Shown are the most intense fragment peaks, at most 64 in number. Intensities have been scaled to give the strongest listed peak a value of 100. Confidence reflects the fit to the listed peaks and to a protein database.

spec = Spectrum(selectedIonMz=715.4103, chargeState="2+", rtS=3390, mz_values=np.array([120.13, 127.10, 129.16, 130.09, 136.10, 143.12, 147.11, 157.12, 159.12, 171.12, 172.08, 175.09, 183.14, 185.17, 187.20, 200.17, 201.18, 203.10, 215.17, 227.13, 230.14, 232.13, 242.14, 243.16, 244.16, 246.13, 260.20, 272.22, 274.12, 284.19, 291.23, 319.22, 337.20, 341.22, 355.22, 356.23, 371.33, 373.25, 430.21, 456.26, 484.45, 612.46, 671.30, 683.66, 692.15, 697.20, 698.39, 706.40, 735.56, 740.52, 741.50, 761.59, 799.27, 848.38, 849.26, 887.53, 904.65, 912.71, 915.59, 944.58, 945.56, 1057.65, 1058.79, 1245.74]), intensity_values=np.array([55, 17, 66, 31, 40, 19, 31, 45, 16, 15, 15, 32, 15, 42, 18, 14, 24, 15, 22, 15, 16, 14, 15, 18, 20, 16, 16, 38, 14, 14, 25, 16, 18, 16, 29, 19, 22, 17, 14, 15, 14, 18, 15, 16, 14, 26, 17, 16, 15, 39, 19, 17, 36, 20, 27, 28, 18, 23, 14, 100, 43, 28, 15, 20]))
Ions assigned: y1 at 175.09, y3 at 371.33, y4 at 484.45, y5 at 612.46, y7 at 740.52, y8 at 887.53, y9 at 944.58, y10 at 1057.65, y12 at 1245.74, b2 at 185.17, b4 at 373.25, b4-H2O at 355.22, a3 at 244.16, a2 or y1-H2O at 157.12, y2 or b3 at 272.22, prec-H2O(2+) at 706.40, F immonium at 120.13, y7 isotope at 741.50, y9 isotope at 945.56, y10 isotope at 1058.79
Candidates, best first:
1. AISTLGFGAQIVPR 0.99
Bond coverage: 9 of 13 | Order not fixed by the main ion series: A1-I2, S3-T4, G8-A9, V12-P13

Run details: The sample material stems from Exaiptasia diaphana. Proteolysis was carried out with trypsin. Mass spectrometer Orbitrap Fusion Lumos, fragmentation HCD. MS2 resolution: low (0.5 m/z tolerance).